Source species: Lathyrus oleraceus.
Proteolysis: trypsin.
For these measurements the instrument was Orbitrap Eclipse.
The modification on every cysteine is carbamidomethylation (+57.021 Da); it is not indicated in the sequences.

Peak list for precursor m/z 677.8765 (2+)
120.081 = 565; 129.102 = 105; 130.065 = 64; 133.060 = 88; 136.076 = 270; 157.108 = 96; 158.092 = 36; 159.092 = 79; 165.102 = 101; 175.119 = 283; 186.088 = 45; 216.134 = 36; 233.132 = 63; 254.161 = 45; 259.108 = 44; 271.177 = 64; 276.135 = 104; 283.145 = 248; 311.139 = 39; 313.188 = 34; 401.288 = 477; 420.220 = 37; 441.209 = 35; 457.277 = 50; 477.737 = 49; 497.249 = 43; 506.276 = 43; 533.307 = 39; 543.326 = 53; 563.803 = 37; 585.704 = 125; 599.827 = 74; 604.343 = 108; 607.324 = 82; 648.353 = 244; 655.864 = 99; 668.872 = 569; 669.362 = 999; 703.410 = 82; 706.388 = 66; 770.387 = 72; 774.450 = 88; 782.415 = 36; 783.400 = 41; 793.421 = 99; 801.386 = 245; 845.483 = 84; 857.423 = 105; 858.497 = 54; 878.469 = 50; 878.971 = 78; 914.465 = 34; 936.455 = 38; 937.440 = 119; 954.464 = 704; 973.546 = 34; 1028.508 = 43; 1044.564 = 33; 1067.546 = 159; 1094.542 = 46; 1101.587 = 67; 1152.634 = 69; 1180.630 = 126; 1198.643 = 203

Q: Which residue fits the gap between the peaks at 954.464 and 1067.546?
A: Gap of 113.082 observed, consistent with residue mass 113.084 for leucine or isoleucine (L/I).

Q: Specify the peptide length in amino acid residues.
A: The peptide has 13 residues.

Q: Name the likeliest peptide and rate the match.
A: RPGGETAIGDIIR - very strong, 99%

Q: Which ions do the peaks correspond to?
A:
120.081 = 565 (?); 129.102 = 105 (?); 130.065 = 64 (?); 133.060 = 88 (?); 136.076 = 270 (?); 157.108 = 96 (y1-H2O); 158.092 = 36 (y1-NH3); 159.092 = 79 (?); 165.102 = 101 (?); 175.119 = 283 (y1); 186.088 = 45 (?); 216.134 = 36 (?); 233.132 = 63 (?); 254.161 = 45 (b2); 259.108 = 44 (?); 271.177 = 64 (y2-NH3); 276.135 = 104 (?); 283.145 = 248 (?); 311.139 = 39 (?); 313.188 = 34 (?); 401.288 = 477 (y3); 420.220 = 37 (b9++); 441.209 = 35 (?); 457.277 = 50 (?); 477.737 = 49 (b10++); 497.249 = 43 (b5); 506.276 = 43 (?); 533.307 = 39 (?); 543.326 = 53 (?); 563.803 = 37 (?); 585.704 = 125 (?); 599.827 = 74 (y12++); 604.343 = 108 (?); 607.324 = 82 (?); 648.353 = 244 (?); 655.864 = 99 (?); 668.872 = 569 (precursor-H2O++); 669.362 = 999 (precursor-NH3++); 703.410 = 82 (?); 706.388 = 66 (?); 770.387 = 72 (?); 774.450 = 88 (?); 782.415 = 36 (b8); 783.400 = 41 (?); 793.421 = 99 (?); 801.386 = 245 (?); 845.483 = 84 (?); 857.423 = 105 (?); 858.497 = 54 (y8); 878.469 = 50 (?); 878.971 = 78 (?); 914.465 = 34 (?); 936.455 = 38 (b10-H2O); 937.440 = 119 (b10-NH3); 954.464 = 704 (b10); 973.546 = 34 (?); 1028.508 = 43 (?); 1044.564 = 33 (y10); 1067.546 = 159 (b11); 1094.542 = 46 (?); 1101.587 = 67 (y11); 1152.634 = 69 (a12); 1180.630 = 126 (b12); 1198.643 = 203 (y12)
Apparently also in the isolation window: FQPSKPSTNAQAAVALTSGR [z=3] - 276.135 [b2] | 533.307 [y5] | 604.343 [y6] | 703.410 [y7] | 774.450 [y8] | 845.483 [y9] | 973.546 [y10]